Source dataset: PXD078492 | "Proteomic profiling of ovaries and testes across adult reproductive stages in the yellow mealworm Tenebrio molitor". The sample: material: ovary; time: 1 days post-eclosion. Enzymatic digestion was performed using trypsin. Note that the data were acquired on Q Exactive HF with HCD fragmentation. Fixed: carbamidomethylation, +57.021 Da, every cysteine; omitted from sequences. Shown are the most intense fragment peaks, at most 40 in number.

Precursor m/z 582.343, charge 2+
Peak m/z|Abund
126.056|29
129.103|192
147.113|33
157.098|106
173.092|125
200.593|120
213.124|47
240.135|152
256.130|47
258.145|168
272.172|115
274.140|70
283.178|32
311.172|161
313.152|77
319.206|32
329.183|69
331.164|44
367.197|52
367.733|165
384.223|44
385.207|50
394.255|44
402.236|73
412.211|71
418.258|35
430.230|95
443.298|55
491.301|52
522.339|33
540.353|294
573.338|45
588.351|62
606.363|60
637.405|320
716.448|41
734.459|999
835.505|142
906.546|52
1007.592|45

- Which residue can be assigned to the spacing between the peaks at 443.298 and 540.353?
  Difference 97.055, in line with proline (P) (residue mass 97.053).

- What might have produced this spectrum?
  - GVTATPPPPAKK (99%)

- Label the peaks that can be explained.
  [(147.113, "y1"), (443.298, "y4"), (540.353, "y5"), (637.405, "y6"), (319.206, "y6^2"), (734.459, "y7"), (367.733, "y7^2"), (835.505, "y8"), (418.258, "y8^2"), (906.546, "y9"), (1007.592, "y10"), (157.098, "b2"), (258.145, "b3"), (329.183, "b4"), (430.230, "b5"), (240.135, "b3-H2O"), (311.172, "b4-H2O"), (129.103, "a2"), (402.236, "a5"), (573.338, "prec-H2O^2"), (173.092, "TA internal"), (256.130, "TAT-H2O internal"), (274.140, "TAT internal"), (367.197, "ATPP internal"), (491.301, "PPPAK internal"), (588.351, "PPPPAK internal")]

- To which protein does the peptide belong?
  Actin interacting protein 3-like C-terminal domain-containing protein (GEV33_006913, A0A8J6HJN3), residues 953 to 964.

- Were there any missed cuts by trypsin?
  Missed cleavages: 1; C-terminal to K11.

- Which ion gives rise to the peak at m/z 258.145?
  For m/z 258.145, the assignment is b3: the first 3 residues (GVT), charge 1+.